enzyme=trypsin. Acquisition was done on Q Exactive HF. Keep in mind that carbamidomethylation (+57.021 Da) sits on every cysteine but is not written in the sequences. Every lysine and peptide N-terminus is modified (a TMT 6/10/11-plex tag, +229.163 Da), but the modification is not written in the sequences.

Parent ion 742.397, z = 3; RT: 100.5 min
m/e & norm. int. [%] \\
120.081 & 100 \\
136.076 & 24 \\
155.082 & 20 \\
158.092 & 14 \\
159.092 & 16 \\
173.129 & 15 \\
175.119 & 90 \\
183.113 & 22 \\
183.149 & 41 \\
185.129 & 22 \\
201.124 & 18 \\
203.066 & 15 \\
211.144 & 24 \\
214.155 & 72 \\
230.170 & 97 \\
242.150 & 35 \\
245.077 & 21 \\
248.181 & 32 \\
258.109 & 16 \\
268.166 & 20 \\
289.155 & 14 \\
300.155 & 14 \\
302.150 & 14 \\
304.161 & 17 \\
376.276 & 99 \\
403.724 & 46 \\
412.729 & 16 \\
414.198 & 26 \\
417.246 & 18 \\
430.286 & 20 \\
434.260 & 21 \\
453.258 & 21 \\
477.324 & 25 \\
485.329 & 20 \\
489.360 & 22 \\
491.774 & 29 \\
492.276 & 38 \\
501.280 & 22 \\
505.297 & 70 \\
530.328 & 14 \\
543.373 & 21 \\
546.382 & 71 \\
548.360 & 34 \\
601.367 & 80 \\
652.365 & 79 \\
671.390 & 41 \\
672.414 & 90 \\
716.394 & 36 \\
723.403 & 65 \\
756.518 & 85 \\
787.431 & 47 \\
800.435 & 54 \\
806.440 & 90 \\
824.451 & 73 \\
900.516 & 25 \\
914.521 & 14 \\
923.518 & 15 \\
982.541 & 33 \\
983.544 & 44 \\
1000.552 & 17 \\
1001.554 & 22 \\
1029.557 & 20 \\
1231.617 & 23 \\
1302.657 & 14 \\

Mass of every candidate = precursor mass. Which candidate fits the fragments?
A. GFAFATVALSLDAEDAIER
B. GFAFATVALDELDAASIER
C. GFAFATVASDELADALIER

GFAFATVASDELADALIER, candidate C.

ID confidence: high
Interpreted peaks: F immonium = 120.08, y1-NH3 = 158.09, y1 = 175.12, cleaved tag = 230.17, internal-ADA = 258.11, internal-LAD = 300.16, y2 = 304.16, y3 = 417.25, b2 = 434.26, b3 = 505.30, y4 = 530.33, y5 = 601.37, b4 = 652.37, y6 = 716.39, b5 = 723.40, y7 = 787.43, b6-H2O = 806.44, b6 = 824.45, y8 = 900.52, b7 = 923.52, y9 = 1029.56, y11 = 1231.62, y12 = 1302.66
Another precursor seems to contribute: IAAGEEISLLAGIPIGIK (3+), giving y1 = 376.28, b3 = 485.33, y2 = 489.36, y3 = 546.38, b5 = 671.39, y5 = 756.52, b6 = 800.44, b8 = 1000.55